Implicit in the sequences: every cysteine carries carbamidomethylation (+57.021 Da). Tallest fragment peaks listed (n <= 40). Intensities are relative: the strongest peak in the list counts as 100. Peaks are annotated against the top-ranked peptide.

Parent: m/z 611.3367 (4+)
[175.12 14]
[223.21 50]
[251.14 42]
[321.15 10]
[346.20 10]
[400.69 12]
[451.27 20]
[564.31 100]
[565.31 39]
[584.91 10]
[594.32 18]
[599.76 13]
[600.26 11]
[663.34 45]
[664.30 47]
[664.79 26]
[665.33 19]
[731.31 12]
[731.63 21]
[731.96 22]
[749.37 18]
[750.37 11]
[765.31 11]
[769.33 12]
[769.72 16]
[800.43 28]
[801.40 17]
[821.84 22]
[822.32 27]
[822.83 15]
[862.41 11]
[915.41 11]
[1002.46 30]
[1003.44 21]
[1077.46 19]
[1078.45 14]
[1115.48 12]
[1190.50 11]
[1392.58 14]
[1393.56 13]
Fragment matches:
* 175.12 = y1
* 451.27 = y3
* 564.31 = y4
* 663.34 = y5
* 800.43 = y6
* 400.69 = y6²⁺
* 915.41 = y7
* 1002.46 = y8
* 1115.48 = y9
* 731.63 = y19³⁺
* 769.33 = y20³⁺
* 251.14 = b2
* 599.76 = b11²⁺
* 664.30 = b12²⁺
* 822.32 = b15²⁺
* 594.32 = b16³⁺
* 321.15 = y2-NH3
* 346.20 = b3-H2O
* 223.21 = a2
* 565.31 = y4 iso1
* 801.40 = y6 iso1
* 1003.44 = y8 iso1
ID: HLLGRPPLDQAEISDHVLIYR (confident)
Modified residues: none; Formula: C110H176N32O31; Theoretical neutral mass: 2441.3179 Da; Error: -0.1 ppm; Intensity explained: 68%; Protein's organism: Trichodesmium erythraeum; Precursor neutral mass: 2441.318 Da; Order taken from the database: L3-A11, I19-Y20

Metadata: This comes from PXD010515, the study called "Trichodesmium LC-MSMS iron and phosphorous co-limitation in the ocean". This sample is of Trichodesmium erythraeum IMS101 origin. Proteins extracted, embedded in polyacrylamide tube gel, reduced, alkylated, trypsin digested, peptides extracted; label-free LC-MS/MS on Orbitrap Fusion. Recorded for this sample: strain: IMS101. The protease here was trypsin. What were the spectra measured on? Orbitrap Fusion. Fragment masses are of low resolution, good to about 0.5 m/z.